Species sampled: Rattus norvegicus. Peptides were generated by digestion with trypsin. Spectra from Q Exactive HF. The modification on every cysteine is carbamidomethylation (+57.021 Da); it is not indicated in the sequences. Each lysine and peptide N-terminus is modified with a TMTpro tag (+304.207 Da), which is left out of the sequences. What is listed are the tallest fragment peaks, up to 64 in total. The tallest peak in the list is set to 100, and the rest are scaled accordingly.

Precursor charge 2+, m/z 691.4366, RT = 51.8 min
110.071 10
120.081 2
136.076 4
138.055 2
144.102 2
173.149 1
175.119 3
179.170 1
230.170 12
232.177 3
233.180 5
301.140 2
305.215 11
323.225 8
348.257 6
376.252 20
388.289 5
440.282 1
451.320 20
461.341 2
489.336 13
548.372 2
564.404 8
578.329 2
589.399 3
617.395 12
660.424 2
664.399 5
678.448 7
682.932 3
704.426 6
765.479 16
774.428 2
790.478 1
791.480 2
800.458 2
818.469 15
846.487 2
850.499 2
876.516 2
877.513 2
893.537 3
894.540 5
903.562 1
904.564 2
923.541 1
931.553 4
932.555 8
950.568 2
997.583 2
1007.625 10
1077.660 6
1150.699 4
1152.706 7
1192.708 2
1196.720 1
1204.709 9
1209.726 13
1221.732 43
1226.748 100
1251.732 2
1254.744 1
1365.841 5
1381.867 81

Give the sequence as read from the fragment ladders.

Precursor m/z = 691.4366, charge = 2+, neutral mass = 1380.859 Da.

y series, read from the C-terminus, starting from water plus a proton (19.018):
y1 451.320: +432.302 = K(+304.21)
y2 564.404: +113.084 = L/I
y3 678.448: +114.044 = N
y4 765.479: +87.031 = S
y5 893.537: +128.058 = Q
From the last y ion to the whole peptide (MH+): 488.33 = a gap consistent with A + L/I, after taking off the terminal +304.21

From a start of one proton (1.007), the b ions read from the N-terminal end:
b1 376.252: +375.245 = A with the terminal +304.21
b2 489.336: +113.084 = L/I
b3 617.395: +128.059 = Q
b4 704.426: +87.031 = S
b5 818.469: +114.043 = N
b6 931.553: +113.084 = L/I
What remains between the final b ion and the whole peptide (MH+, less water)? 432.30 = K(+304.21)

The matched peptide reads ALQSNLK and has a calculated mass of 1380.859 Da. Caveat: nothing in these steps tells L from I.

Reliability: almost certain, 99%
Peak labels: tag ion 305.215, a1 348.257, b1 376.252, y1 451.320, a2 461.341, b2 489.336, y2 564.404, a3 589.399, b3 617.395, y3 678.448, b4 704.426, y4 765.479, a5 790.478, b5-18 800.458, b5 818.469, y5-17 876.516, y5-17 M+1 877.513, y5 893.537, a6 903.562, b6 931.553, precursor 1381.867